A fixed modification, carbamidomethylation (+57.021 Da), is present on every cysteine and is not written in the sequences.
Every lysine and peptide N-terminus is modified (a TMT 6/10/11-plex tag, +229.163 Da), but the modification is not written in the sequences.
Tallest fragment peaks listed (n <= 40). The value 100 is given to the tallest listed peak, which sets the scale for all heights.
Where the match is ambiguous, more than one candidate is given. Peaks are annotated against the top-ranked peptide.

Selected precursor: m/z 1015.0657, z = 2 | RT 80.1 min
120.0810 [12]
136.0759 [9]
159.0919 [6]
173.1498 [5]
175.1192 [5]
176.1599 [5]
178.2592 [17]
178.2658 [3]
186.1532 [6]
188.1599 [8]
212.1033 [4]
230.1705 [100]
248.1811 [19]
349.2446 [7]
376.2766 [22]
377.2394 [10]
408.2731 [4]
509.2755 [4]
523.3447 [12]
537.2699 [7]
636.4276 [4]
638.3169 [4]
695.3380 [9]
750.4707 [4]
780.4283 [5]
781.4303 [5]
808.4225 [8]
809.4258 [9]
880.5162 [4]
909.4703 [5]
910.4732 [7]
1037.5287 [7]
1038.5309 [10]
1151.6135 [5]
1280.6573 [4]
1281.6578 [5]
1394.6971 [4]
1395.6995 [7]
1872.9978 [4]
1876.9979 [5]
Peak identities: y1 = 376.2766, y2 = 523.3447, y3 = 636.4276, y4 = 750.4707, b1 = 377.2394, b2 = 537.2699, b3 = 638.3169, b4 = 695.3380, b5 = 808.4225, b6 = 909.4703, b7 = 1037.5287, a1 = 349.2446, a2 = 509.2755, a5 = 780.4283, F immonium = 120.0810, whole tag = 230.1705, b5 isotope = 809.4258
Assignment: FCTGLTQIENLFK [0.99]
Mods: only the fixed ones | Chemical formula: C87[13C]8H151N19[15N]2O25S | Precursor mass error: +2.4 ppm | Matched intensity: 60% | Precursor neutral mass: 2028.117 Da

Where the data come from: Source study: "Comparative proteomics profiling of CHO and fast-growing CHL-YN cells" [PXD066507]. The sample was taken from Cricetulus griseus. RIPA lysis, DTT/iodoacetamide, SP3 cleanup, on-bead trypsin digestion, TMT10plex labelling, pooling, basic reversed-phase fractionation into 24 fractions; nanoLC C18 90 min gradient, Orbitrap Fusion Lumos, data-dependent top-15 HCD MS2. The sample: tmt channels: CHO-K1-IgG cells, CHL-YN-IgG cells, lung tissue (triplicates); fraction: 24. The sample was digested using trypsin. Recorded with HCD fragmentation (instrument: Orbitrap Fusion Lumos).